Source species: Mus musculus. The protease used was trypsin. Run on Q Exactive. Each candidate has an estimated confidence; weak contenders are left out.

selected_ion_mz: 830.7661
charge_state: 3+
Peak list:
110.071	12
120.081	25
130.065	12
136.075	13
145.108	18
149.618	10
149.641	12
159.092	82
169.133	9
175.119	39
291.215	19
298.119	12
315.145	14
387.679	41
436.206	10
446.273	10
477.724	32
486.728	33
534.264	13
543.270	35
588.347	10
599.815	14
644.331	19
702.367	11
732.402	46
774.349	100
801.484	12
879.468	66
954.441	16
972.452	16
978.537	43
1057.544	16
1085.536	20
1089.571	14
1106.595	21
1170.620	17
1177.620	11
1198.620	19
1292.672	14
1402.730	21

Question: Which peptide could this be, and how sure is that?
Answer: [iTRAQ4plex]-NRDEDPTLLWQVFGSATGLAR (prob. 0.99)

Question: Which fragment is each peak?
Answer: 120.081 Imm-F, 145.108 tag ion, 159.092 Imm-W, 175.119 y1, 315.145 WQ internal, 387.679 b5²⁺, 436.206 b6²⁺, 477.724 b7-H2O²⁺, 486.728 b7²⁺, 534.264 b8-H2O²⁺, 543.270 b8²⁺, 588.347 y6, 599.815 b9²⁺, 732.402 y8, 774.349 b5, 879.468 y9, 954.441 b7-H2O, 972.452 b7, 978.537 y10, 1057.544 a8, 1085.536 b8, 1089.571 y11-NH3, 1106.595 y11, 1170.620 a9, 1198.620 b9, 1292.672 y12

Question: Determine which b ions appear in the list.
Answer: b5, b6, b7, b8 and b9.